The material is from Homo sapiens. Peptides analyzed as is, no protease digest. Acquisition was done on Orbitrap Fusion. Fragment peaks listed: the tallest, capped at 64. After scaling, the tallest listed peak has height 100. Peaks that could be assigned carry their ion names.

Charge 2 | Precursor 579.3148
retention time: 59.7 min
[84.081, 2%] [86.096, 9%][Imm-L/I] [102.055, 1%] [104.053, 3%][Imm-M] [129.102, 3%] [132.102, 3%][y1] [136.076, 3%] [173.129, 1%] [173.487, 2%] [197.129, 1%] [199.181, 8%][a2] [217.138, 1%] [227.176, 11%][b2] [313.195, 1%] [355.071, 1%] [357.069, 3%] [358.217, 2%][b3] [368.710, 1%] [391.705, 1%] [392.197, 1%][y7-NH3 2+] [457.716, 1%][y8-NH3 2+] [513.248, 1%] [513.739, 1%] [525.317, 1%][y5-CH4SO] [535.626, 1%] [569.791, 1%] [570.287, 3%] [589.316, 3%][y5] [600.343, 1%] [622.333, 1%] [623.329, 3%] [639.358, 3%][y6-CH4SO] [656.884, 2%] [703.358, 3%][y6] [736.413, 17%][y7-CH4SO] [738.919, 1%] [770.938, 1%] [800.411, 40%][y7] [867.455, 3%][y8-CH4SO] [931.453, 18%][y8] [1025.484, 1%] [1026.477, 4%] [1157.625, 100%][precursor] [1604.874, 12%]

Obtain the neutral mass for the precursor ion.
1156.615 Da, where the mass equals 2 times (m/z − 1.00728).

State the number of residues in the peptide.
Residue count: 10.

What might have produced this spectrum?
LLMPNGPM[Oxidation]RI
P(correct): 99%
Also possible: n/a

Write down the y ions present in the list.
y1, y5, y6, y7 and y8.

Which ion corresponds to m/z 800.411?
At m/z 800.411 the ion is y7, which denotes the last 7 residues (PNGPMRI), charge 1+.